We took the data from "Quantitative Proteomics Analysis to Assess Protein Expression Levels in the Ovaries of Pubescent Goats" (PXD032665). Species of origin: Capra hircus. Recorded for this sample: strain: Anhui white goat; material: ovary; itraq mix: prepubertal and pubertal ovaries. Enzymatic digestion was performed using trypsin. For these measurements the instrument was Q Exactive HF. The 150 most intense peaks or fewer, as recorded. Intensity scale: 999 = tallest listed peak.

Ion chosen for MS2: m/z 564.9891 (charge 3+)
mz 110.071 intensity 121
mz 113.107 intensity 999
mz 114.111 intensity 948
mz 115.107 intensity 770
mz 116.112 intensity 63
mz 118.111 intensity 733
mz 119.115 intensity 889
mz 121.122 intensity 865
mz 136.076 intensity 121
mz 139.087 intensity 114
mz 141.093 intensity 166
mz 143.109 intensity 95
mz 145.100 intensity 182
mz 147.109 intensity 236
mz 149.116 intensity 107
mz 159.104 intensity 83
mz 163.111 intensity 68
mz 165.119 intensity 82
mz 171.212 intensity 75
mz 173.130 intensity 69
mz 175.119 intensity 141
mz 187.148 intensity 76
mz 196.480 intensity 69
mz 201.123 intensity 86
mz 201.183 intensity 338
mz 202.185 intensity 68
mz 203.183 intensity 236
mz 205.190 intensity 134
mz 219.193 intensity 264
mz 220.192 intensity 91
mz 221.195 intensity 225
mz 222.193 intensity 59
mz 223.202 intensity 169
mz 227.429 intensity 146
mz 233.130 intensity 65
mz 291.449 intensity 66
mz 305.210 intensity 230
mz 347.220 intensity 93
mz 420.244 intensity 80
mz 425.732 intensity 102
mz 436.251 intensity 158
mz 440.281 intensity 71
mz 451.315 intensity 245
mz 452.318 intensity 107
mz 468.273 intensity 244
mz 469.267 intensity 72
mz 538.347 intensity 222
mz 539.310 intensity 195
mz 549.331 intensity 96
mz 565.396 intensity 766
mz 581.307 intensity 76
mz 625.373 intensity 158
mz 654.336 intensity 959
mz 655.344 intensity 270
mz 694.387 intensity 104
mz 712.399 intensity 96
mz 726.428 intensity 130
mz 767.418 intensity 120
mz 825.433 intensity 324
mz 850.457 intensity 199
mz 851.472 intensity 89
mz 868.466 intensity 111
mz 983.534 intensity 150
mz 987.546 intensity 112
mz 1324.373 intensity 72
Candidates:
  (+304.21)-YADITVTSSK(+304.21) (very high, 99%)
Modified residues: an iTRAQ 8-plex tag on the N-terminus and an iTRAQ 8-plex tag on K10; Error: -5.9 ppm; Intensity explained: 59%; Neutral mass: 1691.945 Da; Stretches of unproven order: none
Fragment matches: 113.107 tag reporter, 114.111 tag reporter, 115.107 tag reporter, 116.112 tag reporter, 118.111 tag reporter, 119.115 tag reporter, 121.122 tag reporter, 136.076 Y immonium, 305.210 whole tag, 440.281 a(1), 451.315 y(1), 452.318 y(1) M+1, 468.273 b(1), 538.347 y(2), 539.310 b(2), 625.373 y(3), 654.336 b(3), 655.344 b(3) M+1, 726.428 y(4), 767.418 b(4), 850.457 b(5)-18, 868.466 b(5)